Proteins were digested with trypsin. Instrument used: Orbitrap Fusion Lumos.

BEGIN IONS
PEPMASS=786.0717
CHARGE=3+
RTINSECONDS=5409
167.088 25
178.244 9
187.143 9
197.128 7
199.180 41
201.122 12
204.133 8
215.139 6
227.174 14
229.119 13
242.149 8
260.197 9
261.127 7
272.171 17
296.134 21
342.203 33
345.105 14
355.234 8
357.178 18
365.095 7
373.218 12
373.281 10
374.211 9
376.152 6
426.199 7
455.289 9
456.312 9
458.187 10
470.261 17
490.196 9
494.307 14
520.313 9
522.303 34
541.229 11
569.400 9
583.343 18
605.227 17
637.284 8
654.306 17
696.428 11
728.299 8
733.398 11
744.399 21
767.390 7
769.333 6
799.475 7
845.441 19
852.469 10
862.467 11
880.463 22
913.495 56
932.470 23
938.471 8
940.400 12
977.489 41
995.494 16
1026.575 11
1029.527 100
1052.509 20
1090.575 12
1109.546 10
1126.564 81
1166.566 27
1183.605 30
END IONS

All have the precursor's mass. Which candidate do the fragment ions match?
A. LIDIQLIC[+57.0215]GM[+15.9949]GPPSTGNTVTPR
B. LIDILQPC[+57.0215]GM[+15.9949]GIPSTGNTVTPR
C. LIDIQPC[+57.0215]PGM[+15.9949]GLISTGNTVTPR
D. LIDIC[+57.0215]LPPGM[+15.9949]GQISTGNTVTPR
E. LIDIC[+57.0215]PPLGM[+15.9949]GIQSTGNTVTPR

Pick A, LIDIQLIC[+57.0215]GM[+15.9949]GPPSTGNTVTPR. Count of matched b and y ions: 13 for A, 10 for B, 9 for C, 10 for D and 10 for E.

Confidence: high
Peak annotations: y2 (272.171), y3 (373.218), y7 (744.399), y8 (845.441), y9 (932.470), y10 (1029.527), y12 (1183.605), b2 (227.174), b3 (342.203), b4 (455.289), b5 (583.343), b6 (696.428), b9 (1026.575), y11-17 (1109.546), y12-17 (1166.566), a2 (199.180), internal-TV (201.122), internal-ID (229.119), internal-IQ (242.149), internal-IQL (355.234), internal-DIQ (357.178), internal-C[+57.0215]GM[+15.9949] (365.095), internal-IDIQ (470.261)